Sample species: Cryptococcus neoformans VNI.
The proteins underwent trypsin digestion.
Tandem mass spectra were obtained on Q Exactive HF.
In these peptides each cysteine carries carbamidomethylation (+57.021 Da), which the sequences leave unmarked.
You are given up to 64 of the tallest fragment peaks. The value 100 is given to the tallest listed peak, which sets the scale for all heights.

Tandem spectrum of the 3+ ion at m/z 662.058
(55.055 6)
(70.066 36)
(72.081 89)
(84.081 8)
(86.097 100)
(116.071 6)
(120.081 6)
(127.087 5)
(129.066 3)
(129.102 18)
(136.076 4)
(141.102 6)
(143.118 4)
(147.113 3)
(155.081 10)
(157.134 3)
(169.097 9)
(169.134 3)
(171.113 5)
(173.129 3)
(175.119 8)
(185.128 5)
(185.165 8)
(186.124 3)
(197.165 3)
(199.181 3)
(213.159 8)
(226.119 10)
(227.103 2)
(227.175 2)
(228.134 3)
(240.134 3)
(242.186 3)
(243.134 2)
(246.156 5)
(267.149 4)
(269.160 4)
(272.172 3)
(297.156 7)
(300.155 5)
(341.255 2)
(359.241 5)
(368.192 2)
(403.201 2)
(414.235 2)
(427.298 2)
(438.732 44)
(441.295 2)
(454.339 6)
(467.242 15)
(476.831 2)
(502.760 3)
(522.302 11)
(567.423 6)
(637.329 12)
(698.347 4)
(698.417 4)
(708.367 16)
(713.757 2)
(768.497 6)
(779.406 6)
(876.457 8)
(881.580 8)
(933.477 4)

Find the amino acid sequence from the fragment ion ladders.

The precursor appears at m/z 662.058 with charge 3+; its neutral mass is 1983.152 Da.

y ladder, read from the C-terminal end, beginning with water plus a proton (19.018):
y1 175.119: +156.101 = R
y2 246.156: +71.037 = A
y3 359.241: +113.085 = L/I
y4 522.302: +163.061 = Y
y5 637.329: +115.027 = D
y6 708.367: +71.038 = A
y7 779.406: +71.039 = A
y8 876.457: +97.051 = P
y9 933.477: +57.020 = G
Between the last y ion and the whole peptide (MH+): 1050.68 = a gap, left open

Take a proton (1.007) as the start and read the b series from the N-terminus:
b(n) 341.255: +340.248 = a gap, left open
b(n) 454.339: +113.084 = L/I
b(n) 567.423: +113.084 = L/I
b(n) 768.497: +201.074 = a gap that may be N + S (this step gives no order)
b(n) 881.580: +113.083 = L/I

Joining the ladders at b 881.580 and y 933.477: 170.11 = a gap that may be A + V, or G + L/I (this step gives no order)

That gives (340.248 Da)LL(201.074 Da)L(170.11 Da)GPAADYLAR; these steps do not settle the rest. Any L could be I.

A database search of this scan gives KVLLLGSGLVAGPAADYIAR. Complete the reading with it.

340.248: KVL, 340.247 by calculation
201.074: GSG, 201.075 by calculation
170.11: VA, 170.106 by calculation
Total: 1983.152 Da calculated, 1983.152 Da from the precursor.

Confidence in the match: near certain
Interpreted peaks: 70.066 = P immonium, 72.081 = V immonium, 84.081 = K-NH3 immonium, 86.097 = L/I immonium, 127.087 = internal-GP-CO, 129.066 = internal-AG, 136.076 = Y immonium, 141.102 = internal-PA-CO, 143.118 = internal-LG-CO, 155.081 = internal-GP, 157.134 = internal-IA-CO, 169.097 = internal-PA, 171.113 = internal-LG, 175.119 = y1, 185.128 = internal-IA, 185.165 = internal-VL-CO, 199.181 = internal-LL-CO, 213.159 = internal-VL, 226.119 = internal-AGP, 227.175 = internal-LL, 228.134 = internal-VAG, 240.134 = internal-PAA, 246.156 = y2, 297.156 = internal-AGPA, 341.255 = b3, 359.241 = y3, 438.732 = y8 2+, 441.295 = b9 2+, 454.339 = b4, 467.242 = y9 2+, 502.760 = y10 2+, 522.302 = y4, 567.423 = b5, 637.329 = y5, 708.367 = y6, 768.497 = b8, 779.406 = y7, 876.457 = y8, 881.580 = b9, 933.477 = y9